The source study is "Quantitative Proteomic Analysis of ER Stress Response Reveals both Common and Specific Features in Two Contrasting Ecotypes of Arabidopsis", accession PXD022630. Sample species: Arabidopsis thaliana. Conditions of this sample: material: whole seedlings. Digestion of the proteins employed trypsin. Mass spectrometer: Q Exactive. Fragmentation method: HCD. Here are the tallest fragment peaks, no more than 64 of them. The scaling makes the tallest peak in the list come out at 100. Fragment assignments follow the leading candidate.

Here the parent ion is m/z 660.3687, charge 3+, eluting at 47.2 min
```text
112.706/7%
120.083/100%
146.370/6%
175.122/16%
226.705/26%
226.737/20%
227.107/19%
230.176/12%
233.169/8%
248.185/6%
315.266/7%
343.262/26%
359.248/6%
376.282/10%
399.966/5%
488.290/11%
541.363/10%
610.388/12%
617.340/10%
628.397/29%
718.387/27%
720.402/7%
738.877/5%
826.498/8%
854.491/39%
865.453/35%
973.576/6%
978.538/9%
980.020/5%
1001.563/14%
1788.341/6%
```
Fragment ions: y1 +R (175.122), y3 +AL (359.248), y4 +E (488.290), y5 +E (617.340), y6 +T (718.387), y7 +F (865.453), y8 +L (978.538), b1 +[TMT6plex]-L (343.262), b3 +PT (541.363), b4 +S (628.397), b6 +PE (854.491), b7 +F (1001.563), b4-H2O (610.388), a1 (315.266), a6 (826.498), a7 (973.576), internal PE (227.107), immonium F (120.083), tag ion (230.176)
ID: [TMT6plex]-LPTSPEFLFTEEALR
Conf.: 0.99
Modified residues: a TMT 6/10/11-plex tag on the N-terminus; Monoisotopic mass: 1978.0614 Da; Precursor error: +11.5 ppm; Bonds covered: 11 of 14; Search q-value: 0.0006; Neutral mass: 1978.084 Da; Order not shown by the fragments: P2-T3, P5-E6, A13-L14